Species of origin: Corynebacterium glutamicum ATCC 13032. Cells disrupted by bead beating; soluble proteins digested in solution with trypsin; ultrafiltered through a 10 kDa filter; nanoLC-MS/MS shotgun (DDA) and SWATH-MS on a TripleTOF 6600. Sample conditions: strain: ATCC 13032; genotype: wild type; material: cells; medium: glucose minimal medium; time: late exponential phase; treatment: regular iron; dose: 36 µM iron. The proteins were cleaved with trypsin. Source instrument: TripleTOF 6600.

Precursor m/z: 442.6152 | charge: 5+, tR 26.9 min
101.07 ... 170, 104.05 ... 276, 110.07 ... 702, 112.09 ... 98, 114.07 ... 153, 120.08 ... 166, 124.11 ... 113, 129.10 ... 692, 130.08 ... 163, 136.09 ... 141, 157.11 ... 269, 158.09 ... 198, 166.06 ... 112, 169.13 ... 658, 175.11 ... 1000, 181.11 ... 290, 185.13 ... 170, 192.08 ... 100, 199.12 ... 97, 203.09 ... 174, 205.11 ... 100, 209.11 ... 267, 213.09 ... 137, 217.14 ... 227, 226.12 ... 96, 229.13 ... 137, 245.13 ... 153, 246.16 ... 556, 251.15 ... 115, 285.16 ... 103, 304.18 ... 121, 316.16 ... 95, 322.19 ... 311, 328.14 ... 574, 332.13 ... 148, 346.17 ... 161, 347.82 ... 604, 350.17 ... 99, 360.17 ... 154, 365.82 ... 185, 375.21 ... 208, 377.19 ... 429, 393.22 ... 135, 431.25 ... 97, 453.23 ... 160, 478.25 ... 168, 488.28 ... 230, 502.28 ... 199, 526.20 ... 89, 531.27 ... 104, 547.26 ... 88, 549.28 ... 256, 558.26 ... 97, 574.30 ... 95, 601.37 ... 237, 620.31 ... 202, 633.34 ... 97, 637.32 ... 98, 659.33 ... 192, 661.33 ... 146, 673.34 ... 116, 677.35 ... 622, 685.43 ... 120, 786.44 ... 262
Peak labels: M immonium (104.05) | H immonium (110.07) | R-NH3 immonium (112.09) | y1-NH3+ (158.09) | a2+ (217.14) | y2-NH3+ (229.13) | y2+ (246.16) | b3+ (316.16) | internal AIH (322.19) | y3-NH3+ (360.17) | y3+ (377.19) | internal AIHA (393.22) | internal MAIH (453.23) | y4+ (478.25) | y5-H2O+ (531.27) | y5+ (549.28) | y6+ (620.31) | y7-H2O+ (659.33) | y7+ (677.35)
Peptide call: LMAIHAHPDDESSKGAATMAR (probable, 90%)
Modifications: none; Molecular formula: C91H149N29O31S2; Cleavages seen: 7 of 20; Neutral mass: 2208.040 Da